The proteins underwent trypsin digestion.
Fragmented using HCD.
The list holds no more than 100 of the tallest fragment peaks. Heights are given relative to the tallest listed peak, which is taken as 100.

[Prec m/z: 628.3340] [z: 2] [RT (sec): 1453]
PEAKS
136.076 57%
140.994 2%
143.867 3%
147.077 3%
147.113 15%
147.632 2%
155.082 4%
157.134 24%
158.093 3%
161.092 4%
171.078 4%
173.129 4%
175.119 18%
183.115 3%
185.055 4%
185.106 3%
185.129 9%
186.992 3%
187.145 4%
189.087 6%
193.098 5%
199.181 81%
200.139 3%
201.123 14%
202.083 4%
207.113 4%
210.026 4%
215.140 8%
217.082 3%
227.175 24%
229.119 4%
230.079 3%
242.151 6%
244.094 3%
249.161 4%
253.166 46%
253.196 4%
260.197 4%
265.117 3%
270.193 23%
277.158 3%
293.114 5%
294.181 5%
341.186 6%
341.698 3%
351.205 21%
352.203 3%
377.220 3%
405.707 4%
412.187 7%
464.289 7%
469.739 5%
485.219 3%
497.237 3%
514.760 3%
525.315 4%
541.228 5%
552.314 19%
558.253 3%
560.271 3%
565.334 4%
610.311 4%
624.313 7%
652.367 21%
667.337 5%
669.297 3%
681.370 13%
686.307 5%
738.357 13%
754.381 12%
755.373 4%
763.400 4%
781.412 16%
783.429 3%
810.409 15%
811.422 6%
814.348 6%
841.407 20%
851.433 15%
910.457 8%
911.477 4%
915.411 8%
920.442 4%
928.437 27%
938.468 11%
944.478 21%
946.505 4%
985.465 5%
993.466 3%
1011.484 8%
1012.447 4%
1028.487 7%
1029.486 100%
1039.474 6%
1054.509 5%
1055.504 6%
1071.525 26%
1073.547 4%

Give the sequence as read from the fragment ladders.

The precursor appears at m/z 628.3340 with charge 2+; its neutral mass is 1254.653 Da.

y series, read from the C-terminus, starting from water plus a proton (19.018):
y1 175.119: +156.101 = R
y ion 552.314: +377.195 = a gap, not read here
y ion 667.337: +115.023 = D
y ion 841.407: +174.070 = perhaps S + S
y ion 928.437: +87.030 = S
y ion 1029.486: +101.049 = T
Taking the last y ion from MH+ leaves 226.17 = perhaps L/I + L/I

So far the sequence reads [226.17 Da]TS[174.070 Da]D[377.195 Da]R, with masses in place of the unread parts.

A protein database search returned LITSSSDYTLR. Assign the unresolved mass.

226.17 Da is LI, whose residues add up to 226.168.
174.070 Da is SS, whose residues add up to 174.064.
377.195 Da is YTL, whose residues add up to 377.195.
Peptide mass: 1254.646 Da (calculated).

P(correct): 0.99
Ions assigned:
1029.486 y9
199.181 a2
136.076 immonium Y
928.437 y8
227.175 b2
841.407 y7
552.314 y4
175.119 y1
667.337 y5
158.093 y1-NH3
Looks chimeric with: IRPGEQEQYESTIGFK, charge 3, m/z 627.99; its peaks: y1 147.113, b2 270.193, y2 294.181, y3 351.205, y4 464.289, y5 565.334, y6 652.367, b6 681.370, y7 781.412, b7 810.409, b8 938.468, y8 944.478